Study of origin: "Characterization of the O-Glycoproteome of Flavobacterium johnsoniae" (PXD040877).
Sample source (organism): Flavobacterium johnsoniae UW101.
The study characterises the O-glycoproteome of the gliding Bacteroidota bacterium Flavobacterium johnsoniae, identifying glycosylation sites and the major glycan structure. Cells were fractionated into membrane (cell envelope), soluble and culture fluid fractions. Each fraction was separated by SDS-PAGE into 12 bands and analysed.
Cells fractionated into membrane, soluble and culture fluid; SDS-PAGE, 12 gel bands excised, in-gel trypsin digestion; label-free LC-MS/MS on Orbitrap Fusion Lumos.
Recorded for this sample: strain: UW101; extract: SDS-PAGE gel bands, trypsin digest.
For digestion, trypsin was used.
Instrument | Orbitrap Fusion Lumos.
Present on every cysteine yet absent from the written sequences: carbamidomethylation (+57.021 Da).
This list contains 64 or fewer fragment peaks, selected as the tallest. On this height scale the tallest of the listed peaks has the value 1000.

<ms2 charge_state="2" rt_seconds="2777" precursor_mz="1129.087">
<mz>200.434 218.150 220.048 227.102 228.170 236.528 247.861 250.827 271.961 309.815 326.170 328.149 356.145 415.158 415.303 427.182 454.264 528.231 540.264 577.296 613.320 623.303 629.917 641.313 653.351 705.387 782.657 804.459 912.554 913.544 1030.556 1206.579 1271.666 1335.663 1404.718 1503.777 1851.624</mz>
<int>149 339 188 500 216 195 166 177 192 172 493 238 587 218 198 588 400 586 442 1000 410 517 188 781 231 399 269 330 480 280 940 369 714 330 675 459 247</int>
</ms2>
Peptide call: TPEEALIVSTWPEVKPFDAK [0.99]
Elemental formula: C105H161N23O32
Intensity explained: 69%
Bonds covered: 10 of 19
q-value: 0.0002
From protein: Valine--tRNA ligase (valS, A5FHM0)
Location: 707-726
Observed mass: 2256.159 Da
Fragment matches: 218.150 -> y2, 577.296 -> y5, 705.387 -> y6, 804.459 -> y7, 1030.556 -> y9, 1404.718 -> y12, 1503.777 -> y13, 328.149 -> b3, 528.231 -> b5, 641.313 -> b6, 623.303 -> b6-H2O, 613.320 -> a6, 227.102 -> PE internal, 228.170 -> VK internal, 326.170 -> PEV internal, 356.145 -> PEE internal, 427.182 -> PEEA internal, 454.264 -> PEVK internal, 540.264 -> PEEAL internal, 653.351 -> PEEALI internal